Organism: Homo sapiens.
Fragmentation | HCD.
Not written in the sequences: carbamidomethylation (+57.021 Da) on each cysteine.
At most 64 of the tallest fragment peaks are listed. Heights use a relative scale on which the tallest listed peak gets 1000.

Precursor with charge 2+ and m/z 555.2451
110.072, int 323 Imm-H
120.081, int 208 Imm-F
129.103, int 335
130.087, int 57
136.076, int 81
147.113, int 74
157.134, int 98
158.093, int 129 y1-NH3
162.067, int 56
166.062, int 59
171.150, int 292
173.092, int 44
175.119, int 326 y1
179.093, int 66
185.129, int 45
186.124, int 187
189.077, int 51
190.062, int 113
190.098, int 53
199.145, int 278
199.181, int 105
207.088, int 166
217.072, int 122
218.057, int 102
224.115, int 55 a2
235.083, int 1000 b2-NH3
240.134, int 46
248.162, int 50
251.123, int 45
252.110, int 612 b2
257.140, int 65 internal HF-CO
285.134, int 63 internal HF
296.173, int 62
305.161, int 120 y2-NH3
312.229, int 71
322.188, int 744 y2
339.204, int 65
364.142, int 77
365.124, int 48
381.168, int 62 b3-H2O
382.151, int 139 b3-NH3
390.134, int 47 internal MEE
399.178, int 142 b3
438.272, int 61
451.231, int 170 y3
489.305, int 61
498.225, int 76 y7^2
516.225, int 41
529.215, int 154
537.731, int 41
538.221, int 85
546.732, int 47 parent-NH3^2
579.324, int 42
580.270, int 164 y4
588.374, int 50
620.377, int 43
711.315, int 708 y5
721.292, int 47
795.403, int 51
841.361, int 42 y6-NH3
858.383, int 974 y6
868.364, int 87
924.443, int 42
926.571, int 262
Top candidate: NHFMEEFR
Match confidence: very strong
PTMs: none | Formula: C49H68N14O14S | Theoretical neutral mass: 1108.4760 Da | Precursor error: -0.3 ppm | Matched intensity: 61% | Backbone bonds with an ion: 7 of 7 | Neutral mass: 1108.476 Da | Stretches of unproven order: none